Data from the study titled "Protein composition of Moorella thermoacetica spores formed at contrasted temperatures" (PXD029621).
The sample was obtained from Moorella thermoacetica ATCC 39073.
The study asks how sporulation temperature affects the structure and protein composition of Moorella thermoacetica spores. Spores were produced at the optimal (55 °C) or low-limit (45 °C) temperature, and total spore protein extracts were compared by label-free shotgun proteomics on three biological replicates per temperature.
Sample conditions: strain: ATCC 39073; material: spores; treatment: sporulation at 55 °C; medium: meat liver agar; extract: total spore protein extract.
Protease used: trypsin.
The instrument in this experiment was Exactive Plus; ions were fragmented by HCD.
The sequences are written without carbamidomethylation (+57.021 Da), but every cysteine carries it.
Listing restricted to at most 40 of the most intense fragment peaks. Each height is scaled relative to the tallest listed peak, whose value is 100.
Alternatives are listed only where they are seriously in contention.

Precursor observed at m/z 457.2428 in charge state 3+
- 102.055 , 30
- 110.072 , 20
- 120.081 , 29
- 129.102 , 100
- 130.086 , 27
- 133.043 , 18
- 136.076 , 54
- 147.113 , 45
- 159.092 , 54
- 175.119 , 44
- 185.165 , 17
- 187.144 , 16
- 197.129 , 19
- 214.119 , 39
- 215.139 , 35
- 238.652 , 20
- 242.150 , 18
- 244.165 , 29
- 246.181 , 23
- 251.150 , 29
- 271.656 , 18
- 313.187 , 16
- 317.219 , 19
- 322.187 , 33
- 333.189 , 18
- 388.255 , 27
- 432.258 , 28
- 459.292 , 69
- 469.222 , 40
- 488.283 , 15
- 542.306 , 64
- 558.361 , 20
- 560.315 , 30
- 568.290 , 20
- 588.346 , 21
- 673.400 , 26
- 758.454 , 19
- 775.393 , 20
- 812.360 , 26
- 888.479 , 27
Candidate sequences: {"LHAM[Oxidation]VDEVAAAVK": "secure"}
Theoretical neutral mass: 1368.7071 Da | Mass error: -0.4 ppm | Cleavages seen: 10 of 12 | Order taken from the database: L1-H2, D6-E7
Annotated peaks:
- 102.055 , 30 imm. E
- 110.072 , 20 imm. H
- 120.081 , 29 ?
- 129.102 , 100 y1-H2O
- 130.086 , 27 y1-NH3
- 133.043 , 18 ?
- 136.076 , 54 ?
- 147.113 , 45 y1
- 159.092 , 54 ?
- 175.119 , 44 ?
- 185.165 , 17 ?
- 187.144 , 16 ?
- 197.129 , 19 ?
- 214.119 , 39 int. AAA
- 215.139 , 35 ?
- 238.652 , 20 ?
- 242.150 , 18 int. VAA
- 244.165 , 29 ?
- 246.181 , 23 y2
- 251.150 , 29 b2
- 271.656 , 18 ?
- 313.187 , 16 int. VAAA
- 317.219 , 19 y3
- 322.187 , 33 b3
- 333.189 , 18 ?
- 388.255 , 27 y4
- 432.258 , 28 ?
- 459.292 , 69 y5
- 469.222 , 40 b4
- 488.283 , 15 ?
- 542.306 , 64 ?
- 558.361 , 20 y6
- 560.315 , 30 ?
- 568.290 , 20 b5
- 588.346 , 21 ?
- 673.400 , 26 ?
- 758.454 , 19 ?
- 775.393 , 20 ?
- 812.360 , 26 b7
- 888.479 , 27 ?